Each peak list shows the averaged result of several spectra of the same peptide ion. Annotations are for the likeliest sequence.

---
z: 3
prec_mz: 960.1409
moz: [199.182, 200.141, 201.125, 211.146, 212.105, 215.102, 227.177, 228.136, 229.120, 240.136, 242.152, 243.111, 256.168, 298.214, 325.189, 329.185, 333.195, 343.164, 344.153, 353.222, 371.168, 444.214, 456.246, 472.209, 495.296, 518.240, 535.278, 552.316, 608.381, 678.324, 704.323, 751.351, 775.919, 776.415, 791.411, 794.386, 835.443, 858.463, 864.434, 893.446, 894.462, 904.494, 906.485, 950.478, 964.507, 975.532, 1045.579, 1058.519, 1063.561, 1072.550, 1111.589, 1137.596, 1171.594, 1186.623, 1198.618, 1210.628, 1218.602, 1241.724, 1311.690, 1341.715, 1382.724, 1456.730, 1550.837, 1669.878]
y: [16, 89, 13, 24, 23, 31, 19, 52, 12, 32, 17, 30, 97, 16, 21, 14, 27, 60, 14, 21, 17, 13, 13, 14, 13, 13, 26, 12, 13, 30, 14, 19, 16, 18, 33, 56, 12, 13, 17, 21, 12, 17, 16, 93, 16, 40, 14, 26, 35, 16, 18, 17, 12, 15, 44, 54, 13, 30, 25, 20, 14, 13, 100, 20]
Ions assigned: y2 +WK at 333.195; y4 +MA at 535.278; y6 +TD at 751.351; y7 +I at 864.434; y8 +H(cam) at 1058.519; y9 +L at 1171.594; y11 +GL at 1341.715; y12 +D at 1456.730; y15 +GGV at 1669.878; y15 2+ at 835.443; y19 2+ at 1072.550; y25 2+ at 1382.724; b2 +NL at 228.136; b3 +T at 329.185; b4 +D at 444.214; y4-NH3 at 518.240; y19-H2O 2+ at 1063.561; a2 at 200.141; internal-DLGG at 343.164
Peptide candidates: {"NLTDYGAFVDLGGVDGLLH(cam)ITDMAWK": "99%"}
PTMs: carbamidomethylation on H19
Molecular formula: C130H196N32O40S
Explained intensity: 29%
Backbone bonds with an ion: 14 of 25
Species: Escherichia coli

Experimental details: The sample was taken from Escherichia coli. Peptide fragmentation: HCD.